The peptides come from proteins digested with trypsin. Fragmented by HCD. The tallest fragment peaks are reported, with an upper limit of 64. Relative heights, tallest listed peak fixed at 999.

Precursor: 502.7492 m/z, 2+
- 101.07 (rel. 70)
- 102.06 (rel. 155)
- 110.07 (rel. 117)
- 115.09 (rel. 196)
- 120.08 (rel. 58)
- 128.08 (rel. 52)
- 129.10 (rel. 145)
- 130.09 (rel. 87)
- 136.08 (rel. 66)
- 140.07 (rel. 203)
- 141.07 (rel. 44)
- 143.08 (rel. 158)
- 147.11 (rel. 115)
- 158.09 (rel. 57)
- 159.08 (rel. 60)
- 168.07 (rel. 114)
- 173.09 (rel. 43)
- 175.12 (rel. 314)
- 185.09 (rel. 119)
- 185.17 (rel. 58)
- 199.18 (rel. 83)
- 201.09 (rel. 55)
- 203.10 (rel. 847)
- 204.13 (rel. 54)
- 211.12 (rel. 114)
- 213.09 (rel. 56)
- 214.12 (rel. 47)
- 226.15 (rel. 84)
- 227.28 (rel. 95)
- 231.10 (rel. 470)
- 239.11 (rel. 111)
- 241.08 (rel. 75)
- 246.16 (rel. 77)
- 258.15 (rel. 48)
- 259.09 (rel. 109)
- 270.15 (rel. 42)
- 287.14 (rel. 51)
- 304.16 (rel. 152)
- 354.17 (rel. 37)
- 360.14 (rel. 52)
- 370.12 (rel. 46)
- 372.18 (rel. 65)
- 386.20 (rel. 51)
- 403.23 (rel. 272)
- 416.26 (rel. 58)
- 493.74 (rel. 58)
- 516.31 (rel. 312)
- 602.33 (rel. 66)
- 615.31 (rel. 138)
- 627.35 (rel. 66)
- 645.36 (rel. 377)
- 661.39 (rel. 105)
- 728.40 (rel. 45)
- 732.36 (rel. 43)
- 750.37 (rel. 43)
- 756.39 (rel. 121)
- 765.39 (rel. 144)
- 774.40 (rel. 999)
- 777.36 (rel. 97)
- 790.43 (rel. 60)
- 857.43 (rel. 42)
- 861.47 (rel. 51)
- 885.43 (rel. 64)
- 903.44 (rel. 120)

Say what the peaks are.
| m/z | ion |
|---|---|
| 774.40 | y6 |
| 203.10 | a2 |
| 231.10 | b2 |
| 645.36 | y5 |
| 175.12 | y1 |
| 516.31 | y4 |
| 403.23 | y3 |
| 102.06 | E immonium |
| 304.16 | y2 |
| 756.39 | y6-H2O |
| 903.44 | y7 |
| 259.09 | internal-EE |
| 241.08 | internal-EE-H2O |
| 627.35 | y5-H2O |
| 372.18 | internal-EEI |
| 885.43 | y7-H2O |
| 493.74 | p-H2O++ |
| 158.09 | y1-NH3 |
| 213.09 | b2-H2O |
| 360.14 | b3 |
| 386.20 | y3-NH3 |
| 287.14 | y2-NH3 |
| 354.17 | internal-EEI-H2O |

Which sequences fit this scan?
TEEEIVER [0.99]
Likely interfering peptide: AAAESSIQVK (2+, m/z 502.27): b2 143.08, y1 147.11, b3 214.12, y6 661.39, y7 790.43, y8 861.47